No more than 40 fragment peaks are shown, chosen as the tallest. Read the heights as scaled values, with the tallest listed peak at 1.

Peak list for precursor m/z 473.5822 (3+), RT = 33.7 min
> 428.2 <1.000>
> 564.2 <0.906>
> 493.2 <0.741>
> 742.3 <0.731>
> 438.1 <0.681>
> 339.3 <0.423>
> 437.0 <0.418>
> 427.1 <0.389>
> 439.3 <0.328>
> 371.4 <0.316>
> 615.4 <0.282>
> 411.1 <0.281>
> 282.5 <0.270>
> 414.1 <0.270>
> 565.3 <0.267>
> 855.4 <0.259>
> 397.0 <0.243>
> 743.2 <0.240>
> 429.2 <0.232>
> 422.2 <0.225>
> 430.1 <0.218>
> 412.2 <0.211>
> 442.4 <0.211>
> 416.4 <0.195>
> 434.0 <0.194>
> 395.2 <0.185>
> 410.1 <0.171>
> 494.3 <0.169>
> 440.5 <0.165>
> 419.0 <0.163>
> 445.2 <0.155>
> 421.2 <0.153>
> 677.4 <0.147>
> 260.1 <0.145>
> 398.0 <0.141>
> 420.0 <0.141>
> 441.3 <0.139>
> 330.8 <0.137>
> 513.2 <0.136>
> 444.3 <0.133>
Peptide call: SPQSLSAAIAAM[Oxidation]QK
Assignment confidence: fairly high, 90%
Mods: oxidation on M12
Precursor mass error: +0.9 ppm
Bonds covered: 6 of 13
Species: Homo sapiens
Observed mass: 1417.725 Da
Explained peaks: 339.3 -> y6 2+, 371.4 -> b8 2+, 410.1 -> y8 2+, 422.2 -> y3, 428.2 -> b9 2+, 493.2 -> y4, 494.3 -> y4 13C, 513.2 -> b5, 564.2 -> y5, 565.3 -> y5 13C, 677.4 -> y6, 742.3 -> b8, 743.2 -> b8 13C, 855.4 -> b9

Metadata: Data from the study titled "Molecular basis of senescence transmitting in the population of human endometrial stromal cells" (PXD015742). This one is from Homo sapiens. The study asks whether senescent human endometrial stromal cells transmit senescence to young cells through secreted factors. Conditioned media from young control cells and from H2O2-induced senescent cells were compared by shotgun secretome proteomics. Conditions of this sample: strain: endometrial stromal cells from menstrual blood; material: conditioned medium (secretome); treatment: sublethal H2O2 oxidative stress (senescent); time: 7 days after oxidative stress; medium: serum-free DMEM/F12, 16 h conditioning. The protease here was trypsin. The mass spectrometer used for acquisition was LTQ Orbitrap Velos. The fragment scans are low resolution (about ±0.5 m/z).